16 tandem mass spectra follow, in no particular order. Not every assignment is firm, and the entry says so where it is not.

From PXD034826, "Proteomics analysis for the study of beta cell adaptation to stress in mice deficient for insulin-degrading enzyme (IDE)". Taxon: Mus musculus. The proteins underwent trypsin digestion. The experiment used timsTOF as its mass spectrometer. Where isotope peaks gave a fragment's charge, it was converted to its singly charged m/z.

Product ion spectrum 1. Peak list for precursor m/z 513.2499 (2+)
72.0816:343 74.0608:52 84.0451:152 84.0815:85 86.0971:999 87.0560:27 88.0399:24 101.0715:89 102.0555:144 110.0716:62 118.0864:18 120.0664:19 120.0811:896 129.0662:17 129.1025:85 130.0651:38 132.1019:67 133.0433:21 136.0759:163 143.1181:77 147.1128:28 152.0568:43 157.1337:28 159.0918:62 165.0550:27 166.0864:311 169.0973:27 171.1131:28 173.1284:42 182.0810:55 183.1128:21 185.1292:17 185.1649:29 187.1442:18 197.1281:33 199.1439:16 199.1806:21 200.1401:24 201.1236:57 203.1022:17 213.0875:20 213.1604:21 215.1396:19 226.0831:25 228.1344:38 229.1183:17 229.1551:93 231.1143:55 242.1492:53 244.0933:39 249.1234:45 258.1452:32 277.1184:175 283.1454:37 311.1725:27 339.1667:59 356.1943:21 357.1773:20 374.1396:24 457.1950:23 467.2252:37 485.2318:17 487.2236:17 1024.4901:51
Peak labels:
ion	m/z
y1 +F	166.0864
b2 +EN	244.0933
b3 +L	357.1773
b4 +Q	485.2318
y2-18	277.1184
b2-18	226.0831
b3-18	339.1667
b4-18	467.2252
a1	102.0555
NL-28 internal	200.1401
NL internal	228.1344
LQ internal	242.1492
NLQ internal	356.1943
Imm-V	72.0816
Imm-E-18	84.0451
Imm-L/I	86.0971
Imm-N	87.0560
Imm-Q	101.0715
Imm-F	120.0811
Leading candidate: ENLQVFEF [possible] / ENIQVFEF [possible]
I/L variants: identical fragment masses.
Observed mass: 1024.485 Da

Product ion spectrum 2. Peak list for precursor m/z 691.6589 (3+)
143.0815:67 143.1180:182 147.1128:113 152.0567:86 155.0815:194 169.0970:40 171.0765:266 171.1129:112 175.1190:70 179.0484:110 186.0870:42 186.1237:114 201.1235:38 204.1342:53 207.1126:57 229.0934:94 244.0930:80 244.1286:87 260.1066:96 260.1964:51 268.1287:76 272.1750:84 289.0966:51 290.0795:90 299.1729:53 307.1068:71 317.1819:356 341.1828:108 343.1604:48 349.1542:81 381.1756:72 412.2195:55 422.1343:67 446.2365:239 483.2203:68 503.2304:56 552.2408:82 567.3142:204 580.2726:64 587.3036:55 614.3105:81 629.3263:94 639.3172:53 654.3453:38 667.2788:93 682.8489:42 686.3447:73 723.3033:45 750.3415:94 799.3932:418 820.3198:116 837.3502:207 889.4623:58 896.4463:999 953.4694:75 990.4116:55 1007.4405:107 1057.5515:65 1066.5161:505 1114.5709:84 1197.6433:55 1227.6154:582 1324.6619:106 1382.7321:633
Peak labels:
ion	m/z
y1 +K	147.1128
y2 +G	204.1342
y3 +P[Oxidation]	317.1819
y7	629.3263
y8 +G	686.3447
y9 +P[Oxidation]	799.3932
y10 +P	896.4463
y11 +G	953.4694
y12 +P[Oxidation]	1066.5161
b2 +GL	171.1129
b4 +P[Oxidation]G	341.1828
y2-18	186.1237
y3-18	299.1729
a2	143.1180
P[Oxidation]GP internal	268.1287
P[Oxidation]GPP[Oxidation] internal	381.1756
P[Oxidation]GPSGA internal	483.2203
P[Oxidation]GPP[Oxidation]GN internal	552.2408
Leading candidate: GLP[Oxidation]GPP[Oxidation]GNNGNP[Oxidation]GPP[Oxidation]GPSGAP[Oxidation]GK [likely]
Observed mass: 2071.955 Da

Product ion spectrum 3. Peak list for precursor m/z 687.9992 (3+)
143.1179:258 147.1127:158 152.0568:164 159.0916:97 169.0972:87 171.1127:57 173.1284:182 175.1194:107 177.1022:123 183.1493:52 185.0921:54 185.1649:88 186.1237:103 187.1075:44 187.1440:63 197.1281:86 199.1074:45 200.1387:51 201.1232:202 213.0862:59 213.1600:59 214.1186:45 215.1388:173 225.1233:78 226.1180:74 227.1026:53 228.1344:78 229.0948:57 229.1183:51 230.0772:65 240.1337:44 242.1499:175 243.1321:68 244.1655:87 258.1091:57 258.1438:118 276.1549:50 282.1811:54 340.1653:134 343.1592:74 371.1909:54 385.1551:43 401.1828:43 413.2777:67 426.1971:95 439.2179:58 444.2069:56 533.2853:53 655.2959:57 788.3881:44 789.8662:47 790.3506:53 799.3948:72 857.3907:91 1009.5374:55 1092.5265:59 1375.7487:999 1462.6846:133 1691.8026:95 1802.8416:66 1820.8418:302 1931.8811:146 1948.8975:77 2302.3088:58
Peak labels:
ion	m/z
y1 +K	147.1127
y2 +E	276.1549
y3 +Y	439.2179
y5 +SE	655.2959
y7 +TT	857.3907
y13^2	789.8662
y14 +I	1691.8026
y15 +E	1820.8418
y16 +Q	1948.8975
b2 +IQ	242.1499
b3 +E	371.1909
b9	1092.5265
y2-18	258.1438
y15-18	1802.8416
y16-17	1931.8811
b2-17	225.1233
Leading candidate: IQEITEQLDITTSEYEK plus a sodium ion in place of a proton (+21.982 Da), site not determined [probable]
Observed mass: 2060.976 Da

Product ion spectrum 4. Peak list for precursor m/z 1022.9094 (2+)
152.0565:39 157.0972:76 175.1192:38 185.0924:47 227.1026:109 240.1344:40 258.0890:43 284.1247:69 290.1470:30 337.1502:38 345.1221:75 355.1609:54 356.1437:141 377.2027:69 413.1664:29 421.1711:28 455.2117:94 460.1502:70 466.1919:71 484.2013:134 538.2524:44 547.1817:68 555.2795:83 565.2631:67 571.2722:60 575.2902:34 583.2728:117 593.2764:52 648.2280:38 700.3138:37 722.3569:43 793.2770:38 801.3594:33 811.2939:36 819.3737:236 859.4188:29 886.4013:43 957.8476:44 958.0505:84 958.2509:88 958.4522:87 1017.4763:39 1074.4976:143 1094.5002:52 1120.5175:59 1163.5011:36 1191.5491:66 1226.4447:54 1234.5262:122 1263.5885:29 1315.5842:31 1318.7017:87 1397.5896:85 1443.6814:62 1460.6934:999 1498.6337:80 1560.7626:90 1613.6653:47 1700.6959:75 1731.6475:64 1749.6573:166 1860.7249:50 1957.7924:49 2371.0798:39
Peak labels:
ion	m/z
y3 +KET	377.2027
y5 +SE	593.2764
y7 +PE	819.3737
y9 +PT	1017.4763
y10 +G	1074.4976
y11 +C[Carbamidomethyl]	1234.5262
y12 +Y	1397.5896
y13 +T	1498.6337
y14 +D	1613.6653
y15 +S	1700.6959
y16 +C[Carbamidomethyl]	1860.7249
y17 +P	1957.7924
b2 +SP	185.0924
b3 +C[Carbamidomethyl]	345.1221
b5 +SD	547.1817
b6 +T	648.2280
b7 +Y	811.2939
b11	1226.4447
y7-18	801.3594
b7-18	793.2770
a2	157.0972
PC[Carbamidomethyl]SD internal	460.1502
PESEK internal	571.2722
PESEKE internal	700.3138
Leading candidate: SPC[Carbamidomethyl]SDTYC[Carbamidomethyl]GPTPESEKET [confident]
PTMs: carbamidomethylation on C3 and carbamidomethylation on C8 | Chemical formula: C82H125N21O36S2 | Calculated mass: 2043.8038 Da | Observed mass: 2043.804 Da

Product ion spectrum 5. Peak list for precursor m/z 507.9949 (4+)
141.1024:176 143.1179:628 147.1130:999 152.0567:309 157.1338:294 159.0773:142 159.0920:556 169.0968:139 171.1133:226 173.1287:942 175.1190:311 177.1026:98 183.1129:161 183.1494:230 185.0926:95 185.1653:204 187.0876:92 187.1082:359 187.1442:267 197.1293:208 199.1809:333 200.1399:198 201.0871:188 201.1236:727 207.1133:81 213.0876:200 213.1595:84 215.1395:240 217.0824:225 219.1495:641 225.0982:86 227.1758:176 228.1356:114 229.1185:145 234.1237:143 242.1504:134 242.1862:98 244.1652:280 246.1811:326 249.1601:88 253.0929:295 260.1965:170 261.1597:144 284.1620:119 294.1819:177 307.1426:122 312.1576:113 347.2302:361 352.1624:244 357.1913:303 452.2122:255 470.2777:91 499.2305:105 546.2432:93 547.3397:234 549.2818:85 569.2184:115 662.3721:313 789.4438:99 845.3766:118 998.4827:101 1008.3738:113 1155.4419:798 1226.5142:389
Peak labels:
ion	m/z
y1 +K	147.1130
y2 +V	246.1811
y3 +T	347.2302
y5 +SL	547.3397
y6 +D	662.3721
b4	499.2305
b9	1155.4419
b9-18^2	569.2184
a2	219.1495
VDH internal	352.1624
Leading candidate: FVDHVFDEQVIDSLTVK with a calcium ion in place of two protons (+37.947 Da) (unlocalised) [possible]
Observed mass: 2027.950 Da

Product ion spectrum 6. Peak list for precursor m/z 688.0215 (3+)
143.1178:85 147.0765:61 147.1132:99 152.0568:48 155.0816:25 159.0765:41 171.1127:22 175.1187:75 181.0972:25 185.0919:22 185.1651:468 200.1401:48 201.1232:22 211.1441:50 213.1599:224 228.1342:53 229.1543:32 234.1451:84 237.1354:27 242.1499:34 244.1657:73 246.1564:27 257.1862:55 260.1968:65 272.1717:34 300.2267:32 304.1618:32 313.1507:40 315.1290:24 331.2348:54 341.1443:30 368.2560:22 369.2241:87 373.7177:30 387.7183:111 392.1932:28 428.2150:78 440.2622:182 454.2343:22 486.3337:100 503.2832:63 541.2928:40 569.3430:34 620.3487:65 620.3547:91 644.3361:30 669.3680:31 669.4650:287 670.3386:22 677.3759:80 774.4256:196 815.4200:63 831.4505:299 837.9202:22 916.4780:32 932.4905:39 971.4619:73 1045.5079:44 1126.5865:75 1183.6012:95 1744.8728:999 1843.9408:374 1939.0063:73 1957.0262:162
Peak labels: none
Leading candidate: unassigned
Observed mass: 2061.043 Da

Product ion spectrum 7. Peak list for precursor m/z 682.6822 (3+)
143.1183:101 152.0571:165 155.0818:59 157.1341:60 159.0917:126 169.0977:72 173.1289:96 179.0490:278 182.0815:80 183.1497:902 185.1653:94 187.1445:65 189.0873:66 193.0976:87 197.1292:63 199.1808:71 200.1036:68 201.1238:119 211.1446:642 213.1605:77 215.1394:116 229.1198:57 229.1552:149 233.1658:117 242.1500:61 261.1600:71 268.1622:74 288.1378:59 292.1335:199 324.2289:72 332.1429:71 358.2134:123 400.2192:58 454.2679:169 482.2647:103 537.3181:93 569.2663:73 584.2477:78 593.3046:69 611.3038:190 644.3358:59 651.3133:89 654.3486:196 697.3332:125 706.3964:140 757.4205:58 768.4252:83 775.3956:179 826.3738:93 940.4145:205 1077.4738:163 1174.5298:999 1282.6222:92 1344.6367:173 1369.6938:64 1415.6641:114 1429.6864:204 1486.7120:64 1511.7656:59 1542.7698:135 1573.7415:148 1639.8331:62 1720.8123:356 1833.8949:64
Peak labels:
ion	m/z
y13	1511.7656
y14 +K	1639.8331
b3 +FGS	292.1335
Leading candidate: FGSNKAEMVVPDFSELFK at M+1 [unlikely]
Observed mass: 2045.025 Da (M+1 peak)

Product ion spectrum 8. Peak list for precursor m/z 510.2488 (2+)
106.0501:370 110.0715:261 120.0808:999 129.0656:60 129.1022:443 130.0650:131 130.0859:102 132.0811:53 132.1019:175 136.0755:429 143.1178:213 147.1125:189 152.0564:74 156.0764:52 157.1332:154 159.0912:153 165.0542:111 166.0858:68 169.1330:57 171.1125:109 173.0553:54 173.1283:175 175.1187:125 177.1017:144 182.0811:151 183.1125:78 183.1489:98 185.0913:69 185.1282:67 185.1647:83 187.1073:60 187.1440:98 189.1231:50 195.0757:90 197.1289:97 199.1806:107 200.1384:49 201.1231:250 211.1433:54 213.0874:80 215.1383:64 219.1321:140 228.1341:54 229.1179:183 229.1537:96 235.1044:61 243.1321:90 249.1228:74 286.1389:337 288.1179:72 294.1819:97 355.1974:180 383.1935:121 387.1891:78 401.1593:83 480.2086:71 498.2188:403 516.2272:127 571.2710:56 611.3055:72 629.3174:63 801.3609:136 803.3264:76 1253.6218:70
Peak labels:
ion	m/z
y1 +S	106.0501
y2 +L	219.1321
b3 +ETG	288.1179
b5 +LD	516.2272
b6 +L	629.3174
b8 +GD	801.3609
y2-18	201.1231
b2-18	213.0874
b4-18	383.1935
b5-18	498.2188
b6-18	611.3055
GLD internal	286.1389
TGLD internal	387.1891
Leading candidate: ETGLDLGDLS [confident]
PTMs: none | Chemical formula: C42H70N10O19 | Calculated mass: 1018.4819 Da | Observed mass: 1018.483 Da

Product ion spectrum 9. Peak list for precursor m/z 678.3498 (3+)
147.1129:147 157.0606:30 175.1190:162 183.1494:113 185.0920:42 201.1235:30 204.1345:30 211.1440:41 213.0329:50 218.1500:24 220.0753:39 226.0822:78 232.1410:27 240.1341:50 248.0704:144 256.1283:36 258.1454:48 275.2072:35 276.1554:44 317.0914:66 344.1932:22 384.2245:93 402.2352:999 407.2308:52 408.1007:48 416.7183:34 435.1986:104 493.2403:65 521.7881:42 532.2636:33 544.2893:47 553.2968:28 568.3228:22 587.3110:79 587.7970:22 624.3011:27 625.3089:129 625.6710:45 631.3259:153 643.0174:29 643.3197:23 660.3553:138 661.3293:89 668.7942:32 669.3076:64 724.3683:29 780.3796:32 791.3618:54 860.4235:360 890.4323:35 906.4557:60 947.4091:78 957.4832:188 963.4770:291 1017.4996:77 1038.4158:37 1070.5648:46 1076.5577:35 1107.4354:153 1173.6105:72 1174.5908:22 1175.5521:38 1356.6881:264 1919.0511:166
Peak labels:
ion	m/z
y1 +K	147.1129
y2 +K	275.2072
y8	906.4557
y9 +G	963.4770
y10 +I	1076.5577
y11 +P	1173.6105
y11^2	587.3110
b4	568.3228
b6 +YE	860.4235
b7 +P	957.4832
b8 +I	1070.5648
b13^2	780.3796
y12-17^2	643.3197
y13-18^2	724.3683
b4-17^2	276.1554
IGS-18 internal	240.1341
IGS internal	258.1454
Leading candidate: [Carbamidomethyl]-RKPEYEPIGSTDEAQKK [possible] / RK[Carbamidomethyl]PEYEPIGSTDEAQKK [unlikely] / RKPE[Carbamidomethyl]YEPIGSTDEAQKK [unlikely]
The fragments leave the site open.
Observed mass: 2032.028 Da

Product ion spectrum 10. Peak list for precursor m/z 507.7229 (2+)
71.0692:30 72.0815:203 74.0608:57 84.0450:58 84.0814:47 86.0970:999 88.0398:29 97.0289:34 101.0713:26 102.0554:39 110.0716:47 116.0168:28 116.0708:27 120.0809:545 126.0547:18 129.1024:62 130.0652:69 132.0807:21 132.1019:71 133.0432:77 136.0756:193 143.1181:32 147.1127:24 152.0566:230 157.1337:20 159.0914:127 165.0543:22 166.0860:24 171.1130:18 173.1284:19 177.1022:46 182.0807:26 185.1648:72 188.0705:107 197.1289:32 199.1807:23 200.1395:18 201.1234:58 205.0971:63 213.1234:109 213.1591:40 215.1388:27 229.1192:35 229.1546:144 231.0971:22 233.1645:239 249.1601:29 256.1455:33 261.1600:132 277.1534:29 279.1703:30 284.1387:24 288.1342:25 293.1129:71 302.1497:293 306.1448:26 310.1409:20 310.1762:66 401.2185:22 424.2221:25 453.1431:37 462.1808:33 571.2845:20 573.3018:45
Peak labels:
ion	m/z
y1 +W	205.0971
y2 +P	302.1497
y3 +C[Carbamidomethyl]	462.1808
b2 +FL	261.1600
b3 +Y	424.2221
y2-18	284.1387
a2	233.1645
LY-28 internal	249.1601
LY internal	277.1534
YE internal	293.1129
YEC[Carbamidomethyl] internal	453.1431
Imm-E-18	84.0450
Imm-L/I	86.0970
Imm-E	102.0554
Imm-F	120.0809
Imm-C(cam)	133.0432
Imm-Y	136.0756
Imm-W	159.0914
Leading candidate: FLYEC[Carbamidomethyl]PW [unlikely]
Observed mass: 1013.431 Da

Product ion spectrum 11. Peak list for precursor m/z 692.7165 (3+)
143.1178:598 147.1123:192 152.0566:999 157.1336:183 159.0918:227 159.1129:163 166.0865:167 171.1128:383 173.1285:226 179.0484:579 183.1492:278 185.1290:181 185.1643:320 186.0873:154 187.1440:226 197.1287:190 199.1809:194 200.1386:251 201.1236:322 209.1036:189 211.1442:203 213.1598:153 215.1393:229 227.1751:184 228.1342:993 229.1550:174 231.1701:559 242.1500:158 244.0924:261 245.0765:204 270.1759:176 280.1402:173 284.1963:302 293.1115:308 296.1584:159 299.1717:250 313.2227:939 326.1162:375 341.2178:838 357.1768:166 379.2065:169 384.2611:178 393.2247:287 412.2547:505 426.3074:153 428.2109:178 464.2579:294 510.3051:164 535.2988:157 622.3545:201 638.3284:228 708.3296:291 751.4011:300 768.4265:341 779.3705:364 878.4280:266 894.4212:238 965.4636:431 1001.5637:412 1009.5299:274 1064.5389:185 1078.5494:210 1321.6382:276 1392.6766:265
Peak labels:
ion	m/z
y2 +VI	231.1701
y5 +HAA	510.3051
y10	1009.5299
b2 +IG	171.1128
b3 +G	228.1342
b4 +I	341.2178
b8	768.4265
y2-18	213.1598
y3-18	284.1963
b7-17	622.3545
b8-17	751.4011
a2	143.1178
a3	200.1386
a4	313.2227
AAV internal	242.1500
HAA internal	280.1402
LAN internal	299.1717
NEL internal	357.1768
HAAV internal	379.2065
AALH internal	393.2247
ILAN internal	412.2547
LANE internal	428.2109
Leading candidate: IGGILANELSVDEAALHAAVI [probable]
PTMs: none | Chemical formula: C92H154N24O30 | Calculated mass: 2075.1263 Da | Observed mass: 2075.128 Da

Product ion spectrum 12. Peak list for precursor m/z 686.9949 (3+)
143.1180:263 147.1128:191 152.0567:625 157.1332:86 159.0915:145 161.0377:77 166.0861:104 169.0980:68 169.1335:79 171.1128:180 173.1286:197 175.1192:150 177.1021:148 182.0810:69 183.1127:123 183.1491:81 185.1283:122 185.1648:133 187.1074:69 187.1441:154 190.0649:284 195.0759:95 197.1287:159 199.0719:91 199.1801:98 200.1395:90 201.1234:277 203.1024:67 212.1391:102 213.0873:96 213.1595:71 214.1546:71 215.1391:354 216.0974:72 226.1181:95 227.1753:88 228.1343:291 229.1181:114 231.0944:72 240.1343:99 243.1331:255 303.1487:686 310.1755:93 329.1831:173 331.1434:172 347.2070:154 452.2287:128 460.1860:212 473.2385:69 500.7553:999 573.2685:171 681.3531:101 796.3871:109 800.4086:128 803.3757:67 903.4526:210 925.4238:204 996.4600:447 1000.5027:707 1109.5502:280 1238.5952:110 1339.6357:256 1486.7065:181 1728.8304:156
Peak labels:
ion	m/z
y1 +K	147.1128
y2 +Y	310.1755
y5 +KEN	681.3531
y6 +D	796.3871
y7 +E	925.4238
y8 +A	996.4600
y9 +L	1109.5502
y10 +E	1238.5952
y11 +T	1339.6357
y12 +F	1486.7065
y13^2 +L	800.4086
y14 +E	1728.8304
b2 +[Carbamidomethyl]-C[Carbamidomethyl]L	331.1434
b3 +E	460.1860
b4 +L	573.2685
b6-18	803.3757
a1	190.0649
a2	303.1487
Leading candidate: [Carbamidomethyl]-C[Carbamidomethyl]LELFTELAEDKENYK [likely]
Observed mass: 2057.963 Da

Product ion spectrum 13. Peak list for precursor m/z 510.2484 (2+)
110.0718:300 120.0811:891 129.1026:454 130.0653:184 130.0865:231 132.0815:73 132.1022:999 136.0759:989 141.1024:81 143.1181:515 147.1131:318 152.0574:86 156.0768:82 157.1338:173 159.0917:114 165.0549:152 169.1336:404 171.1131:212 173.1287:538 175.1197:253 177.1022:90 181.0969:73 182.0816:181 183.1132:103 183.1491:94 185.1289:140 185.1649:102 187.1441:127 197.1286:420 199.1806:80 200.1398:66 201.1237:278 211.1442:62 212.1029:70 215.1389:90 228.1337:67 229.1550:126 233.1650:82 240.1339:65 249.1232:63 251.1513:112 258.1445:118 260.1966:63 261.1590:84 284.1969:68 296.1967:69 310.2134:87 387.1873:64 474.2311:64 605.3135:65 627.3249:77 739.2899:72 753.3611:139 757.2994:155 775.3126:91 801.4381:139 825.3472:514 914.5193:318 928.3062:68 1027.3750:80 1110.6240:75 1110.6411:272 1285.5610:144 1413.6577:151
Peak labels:
ion	m/z
y1 +L	132.1022
b2 +GL	171.1131
b3 +G	228.1337
b8	775.3126
b8-18	757.2994
a2	143.1181
a3	200.1398
Leading candidate: GLGTDEDSIL [unlikely] / GLGTDEDSLI [unlikely]
I/L variants: identical fragment masses.
Observed mass: 1018.482 Da

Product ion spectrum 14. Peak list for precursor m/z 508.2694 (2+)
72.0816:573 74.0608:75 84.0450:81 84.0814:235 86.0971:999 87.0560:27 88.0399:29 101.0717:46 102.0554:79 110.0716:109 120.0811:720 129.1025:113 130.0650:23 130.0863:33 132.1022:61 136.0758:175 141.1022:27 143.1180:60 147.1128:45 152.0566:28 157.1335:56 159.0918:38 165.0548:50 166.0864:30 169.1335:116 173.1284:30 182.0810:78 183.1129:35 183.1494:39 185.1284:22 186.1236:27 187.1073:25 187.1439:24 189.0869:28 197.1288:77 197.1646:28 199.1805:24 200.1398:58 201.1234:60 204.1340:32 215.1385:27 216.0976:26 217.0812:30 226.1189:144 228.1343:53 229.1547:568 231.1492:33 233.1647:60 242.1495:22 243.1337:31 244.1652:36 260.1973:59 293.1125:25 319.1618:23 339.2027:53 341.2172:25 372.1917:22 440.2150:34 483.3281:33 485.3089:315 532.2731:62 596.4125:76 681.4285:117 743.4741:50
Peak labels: none
Leading candidate: unassigned
Observed mass: 1014.524 Da

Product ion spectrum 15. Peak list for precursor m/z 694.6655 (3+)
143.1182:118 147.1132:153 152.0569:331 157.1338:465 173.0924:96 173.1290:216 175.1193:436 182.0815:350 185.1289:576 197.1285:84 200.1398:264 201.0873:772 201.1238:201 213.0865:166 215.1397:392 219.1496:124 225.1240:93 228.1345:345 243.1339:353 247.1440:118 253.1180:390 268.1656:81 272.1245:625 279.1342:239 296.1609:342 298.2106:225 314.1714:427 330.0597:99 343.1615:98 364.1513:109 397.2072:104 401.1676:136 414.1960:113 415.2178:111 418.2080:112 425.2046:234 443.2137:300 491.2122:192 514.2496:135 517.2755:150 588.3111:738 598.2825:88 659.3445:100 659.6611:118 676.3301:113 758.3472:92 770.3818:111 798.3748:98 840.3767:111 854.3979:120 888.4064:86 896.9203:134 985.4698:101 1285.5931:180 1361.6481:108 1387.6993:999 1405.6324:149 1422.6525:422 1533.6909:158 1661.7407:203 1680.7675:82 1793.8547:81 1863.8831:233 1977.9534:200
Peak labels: none
Leading candidate: unidentified
Observed mass: 2080.975 Da

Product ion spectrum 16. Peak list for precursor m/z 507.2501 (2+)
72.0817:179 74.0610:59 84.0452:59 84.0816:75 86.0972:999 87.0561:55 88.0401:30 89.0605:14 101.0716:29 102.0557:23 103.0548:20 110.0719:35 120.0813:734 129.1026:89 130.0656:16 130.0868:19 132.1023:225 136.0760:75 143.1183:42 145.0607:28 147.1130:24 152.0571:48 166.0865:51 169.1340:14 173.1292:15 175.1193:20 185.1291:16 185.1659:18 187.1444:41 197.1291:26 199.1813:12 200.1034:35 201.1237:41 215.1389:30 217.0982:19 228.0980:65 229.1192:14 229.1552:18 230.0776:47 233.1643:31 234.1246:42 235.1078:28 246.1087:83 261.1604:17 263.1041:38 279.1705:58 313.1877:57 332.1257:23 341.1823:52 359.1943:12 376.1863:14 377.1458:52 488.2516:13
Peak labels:
ion	m/z
y1 +L	132.1023
y2 +F	279.1705
b2 +SG	145.0607
b3 +T	246.1087
b4 +I	359.1943
y2-18	261.1604
y3-17	376.1863
b3-18	228.0980
b4-18	341.1823
b5-18	488.2516
TI-28 internal	187.1444
TI-18 internal	197.1291
TI internal	215.1389
DN internal	230.0776
FD-28 internal	235.1078
FD internal	263.1041
FDN internal	377.1458
Imm-T	74.0610
Imm-L/I	86.0972
Imm-N	87.0561
Imm-D	88.0401
Imm-F	120.0813
Leading candidate: SGTIFDNFL [confident]
PTMs: none | Chemical formula: C47H68N10O15 | Calculated mass: 1012.4866 Da | Observed mass: 1012.486 Da